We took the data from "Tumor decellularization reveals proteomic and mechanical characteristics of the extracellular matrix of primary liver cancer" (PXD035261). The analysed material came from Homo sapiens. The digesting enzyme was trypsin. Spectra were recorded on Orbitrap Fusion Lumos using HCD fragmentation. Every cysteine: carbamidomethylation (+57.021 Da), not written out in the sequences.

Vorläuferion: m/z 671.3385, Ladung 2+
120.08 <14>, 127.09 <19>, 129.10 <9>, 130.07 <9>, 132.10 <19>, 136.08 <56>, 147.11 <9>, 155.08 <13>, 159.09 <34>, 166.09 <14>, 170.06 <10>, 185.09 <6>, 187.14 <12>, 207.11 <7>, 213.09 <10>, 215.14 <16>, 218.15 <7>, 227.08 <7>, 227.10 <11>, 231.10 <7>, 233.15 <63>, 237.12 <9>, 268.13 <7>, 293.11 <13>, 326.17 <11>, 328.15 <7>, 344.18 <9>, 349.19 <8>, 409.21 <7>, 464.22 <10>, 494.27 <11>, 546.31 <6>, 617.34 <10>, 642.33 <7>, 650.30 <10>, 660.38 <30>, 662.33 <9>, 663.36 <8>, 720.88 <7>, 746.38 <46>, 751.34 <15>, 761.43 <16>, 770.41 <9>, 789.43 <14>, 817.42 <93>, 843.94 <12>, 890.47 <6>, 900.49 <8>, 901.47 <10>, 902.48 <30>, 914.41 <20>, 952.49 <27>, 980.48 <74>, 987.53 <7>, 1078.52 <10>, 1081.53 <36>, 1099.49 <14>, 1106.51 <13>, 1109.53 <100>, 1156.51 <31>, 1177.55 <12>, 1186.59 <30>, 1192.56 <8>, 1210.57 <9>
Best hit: FREIAEAYETL (firm, 99%)
Error: +0.9 ppm; Matched intensity: 55%; Taxon: Homo sapiens; Specificity: one end was not made by the enzyme; Order taken from the database: F1-I4
Fragment assignments:
120.08 <14> imm(F), 127.09 <19> n/a, 129.10 <9> n/a, 130.07 <9> n/a, 132.10 <19> y1, 136.08 <56> imm(Y), 147.11 <9> n/a, 155.08 <13> n/a, 159.09 <34> n/a, 166.09 <14> n/a, 170.06 <10> n/a, 185.09 <6> n/a, 187.14 <12> n/a, 207.11 <7> n/a, 213.09 <10> int ET-H2O, 215.14 <16> y2-H2O, 218.15 <7> n/a, 227.08 <7> n/a, 227.10 <11> n/a, 231.10 <7> int ET, 233.15 <63> y2, 237.12 <9> n/a, 268.13 <7> n/a, 293.11 <13> int YE, 326.17 <11> n/a, 328.15 <7> n/a, 344.18 <9> y3-H2O, 349.19 <8> n/a, 409.21 <7> b7++, 464.22 <10> n/a, 494.27 <11> n/a, 546.31 <6> b4, 617.34 <10> b5, 642.33 <7> n/a, 650.30 <10> n/a, 660.38 <30> n/a, 662.33 <9> prec-H2O++, 663.36 <8> n/a, 720.88 <7> n/a, 746.38 <46> b6, 751.34 <15> n/a, 761.43 <16> n/a, 770.41 <9> n/a, 789.43 <14> a7, 817.42 <93> b7, 843.94 <12> n/a, 890.47 <6> n/a, 900.49 <8> n/a, 901.47 <10> n/a, 902.48 <30> n/a, 914.41 <20> n/a, 952.49 <27> a8, 980.48 <74> b8, 987.53 <7> n/a, 1078.52 <10> n/a, 1081.53 <36> a9, 1099.49 <14> n/a, 1106.51 <13> n/a, 1109.53 <100> b9, 1156.51 <31> n/a, 1177.55 <12> n/a, 1186.59 <30> n/a, 1192.56 <8> b10-H2O, 1210.57 <9> b10